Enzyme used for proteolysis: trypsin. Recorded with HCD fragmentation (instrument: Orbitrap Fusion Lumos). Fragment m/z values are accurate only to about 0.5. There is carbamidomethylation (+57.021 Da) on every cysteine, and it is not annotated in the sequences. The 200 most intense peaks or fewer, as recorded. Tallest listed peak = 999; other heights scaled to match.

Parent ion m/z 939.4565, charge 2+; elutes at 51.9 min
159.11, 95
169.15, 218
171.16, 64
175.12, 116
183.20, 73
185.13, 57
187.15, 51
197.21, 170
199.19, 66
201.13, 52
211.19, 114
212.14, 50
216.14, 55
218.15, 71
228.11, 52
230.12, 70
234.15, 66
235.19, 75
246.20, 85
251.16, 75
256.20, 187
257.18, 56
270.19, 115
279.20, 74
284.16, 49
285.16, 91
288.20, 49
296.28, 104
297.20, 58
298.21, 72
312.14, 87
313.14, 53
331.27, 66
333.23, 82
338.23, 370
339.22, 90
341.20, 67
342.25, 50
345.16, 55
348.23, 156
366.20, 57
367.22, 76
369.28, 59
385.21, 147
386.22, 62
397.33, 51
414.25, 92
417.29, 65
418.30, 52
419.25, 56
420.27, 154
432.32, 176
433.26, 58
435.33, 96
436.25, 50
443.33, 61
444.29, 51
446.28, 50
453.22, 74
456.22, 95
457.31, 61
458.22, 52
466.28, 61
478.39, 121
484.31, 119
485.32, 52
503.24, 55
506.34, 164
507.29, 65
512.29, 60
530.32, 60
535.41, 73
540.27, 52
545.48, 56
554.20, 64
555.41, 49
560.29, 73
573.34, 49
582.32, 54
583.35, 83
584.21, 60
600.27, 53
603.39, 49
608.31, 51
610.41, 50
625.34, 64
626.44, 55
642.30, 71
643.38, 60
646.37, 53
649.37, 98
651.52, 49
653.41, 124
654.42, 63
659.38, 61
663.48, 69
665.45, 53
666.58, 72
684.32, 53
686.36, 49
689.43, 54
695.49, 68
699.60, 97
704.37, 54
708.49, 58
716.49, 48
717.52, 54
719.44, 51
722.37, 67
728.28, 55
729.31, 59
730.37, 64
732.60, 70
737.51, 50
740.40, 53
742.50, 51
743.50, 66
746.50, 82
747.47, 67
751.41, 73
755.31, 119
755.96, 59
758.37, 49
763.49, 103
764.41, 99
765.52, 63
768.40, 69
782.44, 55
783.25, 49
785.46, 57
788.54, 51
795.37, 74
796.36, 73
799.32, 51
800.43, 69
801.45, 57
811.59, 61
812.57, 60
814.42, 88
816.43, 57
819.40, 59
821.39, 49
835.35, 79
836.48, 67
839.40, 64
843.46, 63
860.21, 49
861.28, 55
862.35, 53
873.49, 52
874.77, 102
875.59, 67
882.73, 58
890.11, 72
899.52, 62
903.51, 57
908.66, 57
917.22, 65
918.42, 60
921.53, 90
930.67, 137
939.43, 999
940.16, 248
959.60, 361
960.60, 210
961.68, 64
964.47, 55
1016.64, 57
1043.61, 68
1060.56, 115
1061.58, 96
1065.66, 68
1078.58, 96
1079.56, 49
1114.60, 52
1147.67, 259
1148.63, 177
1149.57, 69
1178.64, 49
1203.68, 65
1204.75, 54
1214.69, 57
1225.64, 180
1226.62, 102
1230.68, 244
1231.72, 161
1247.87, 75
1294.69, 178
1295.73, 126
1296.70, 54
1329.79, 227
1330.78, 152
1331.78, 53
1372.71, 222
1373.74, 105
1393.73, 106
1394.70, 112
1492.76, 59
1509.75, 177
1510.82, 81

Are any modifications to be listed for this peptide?
Nope.

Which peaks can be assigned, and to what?
246.20 = y2 +VK, 333.23 = y3 +S, 420.27 = y4 +S, 535.41 = y5 +D, 649.37 = y6 +N, 764.41 = y7 +D, 835.35 = y8 +A, 964.47 = y9 +E, 1078.58 = y10 +N, 1225.64 = y11 +F, 1372.71 = y12 +F, 1509.75 = y13 +H, 755.31 = y13(2+), 256.20 = b3 +AAL, 369.28 = b4 +L, 506.34 = b5 +H, 653.41 = b6 +F, 800.43 = b7 +F, 1043.61 = b9 +NE, 1114.60 = b10 +A, 478.39 = a5, 930.67 = p-18(2+), 507.29 = b5 M+1, 654.42 = b6 M+1, 765.52 = y7 M+1, 1079.56 = y10 M+1, 1226.62 = y11 M+1, 1373.74 = y12 M+1, 1510.82 = y13 M+1

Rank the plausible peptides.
{"AALLHFFNEADNDSSVK": 0.99}

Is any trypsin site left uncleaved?
None were missed.

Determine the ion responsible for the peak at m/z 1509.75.
mz=1509.75; ion=y13; description=the last 13 residues (HFFNEADNDSSVK), charge 1+